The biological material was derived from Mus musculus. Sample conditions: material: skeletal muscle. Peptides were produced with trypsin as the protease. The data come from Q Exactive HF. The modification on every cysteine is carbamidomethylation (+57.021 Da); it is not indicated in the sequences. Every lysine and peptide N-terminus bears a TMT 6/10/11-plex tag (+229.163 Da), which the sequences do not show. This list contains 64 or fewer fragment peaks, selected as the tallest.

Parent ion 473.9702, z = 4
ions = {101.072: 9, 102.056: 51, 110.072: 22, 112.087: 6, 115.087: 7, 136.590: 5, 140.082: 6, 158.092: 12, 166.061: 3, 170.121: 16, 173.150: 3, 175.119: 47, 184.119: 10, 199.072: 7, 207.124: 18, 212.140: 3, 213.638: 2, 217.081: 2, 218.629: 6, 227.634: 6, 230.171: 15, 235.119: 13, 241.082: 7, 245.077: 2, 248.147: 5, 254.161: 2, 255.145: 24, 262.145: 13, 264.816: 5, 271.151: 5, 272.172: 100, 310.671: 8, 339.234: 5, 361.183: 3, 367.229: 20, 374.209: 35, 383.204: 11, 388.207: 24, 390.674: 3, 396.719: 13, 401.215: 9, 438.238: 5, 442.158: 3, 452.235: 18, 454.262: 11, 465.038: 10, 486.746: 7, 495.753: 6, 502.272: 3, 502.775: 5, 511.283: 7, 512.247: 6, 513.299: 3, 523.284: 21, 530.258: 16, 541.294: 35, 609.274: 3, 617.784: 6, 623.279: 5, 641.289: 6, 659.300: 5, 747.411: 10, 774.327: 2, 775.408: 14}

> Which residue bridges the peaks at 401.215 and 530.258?
It works out to 129.043, which fits glutamate (E) (residue mass 129.043).

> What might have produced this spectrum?
- HSSPHQSEDEEEPR (prob. 0.99)

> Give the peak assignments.
Q immonium 101.072
E immonium 102.056
H immonium 110.072
R-NH3 immonium 112.087
y2++ 136.590
y1-NH3 158.092
y1 175.119
b1++ 184.119
SE-H2O internal 199.072
PH-CO internal 207.124
SE internal 217.081
b2-H2O++ 218.629
b2++ 227.634
cleaved tag 230.171
PH internal 235.119
ED internal 245.077
y2-H2O 254.161
y2-NH3 255.145
b3-H2O++ 262.145
b3++ 271.151
y2 272.172
b4-H2O++ 310.671
a1 339.234
b1 367.229
y3-H2O 383.204
b5++ 388.207
y3 401.215
b6++ 452.235
b2 454.262
b7-H2O++ 486.746
b7++ 495.753
y4-H2O 512.247
a3 513.299
b3-H2O 523.284
y4 530.258
b3 541.294
b9-NH3++ 609.274
b9++ 617.784
y5-H2O 641.289
y5 659.300
a5 747.411
y6 774.327
b5 775.408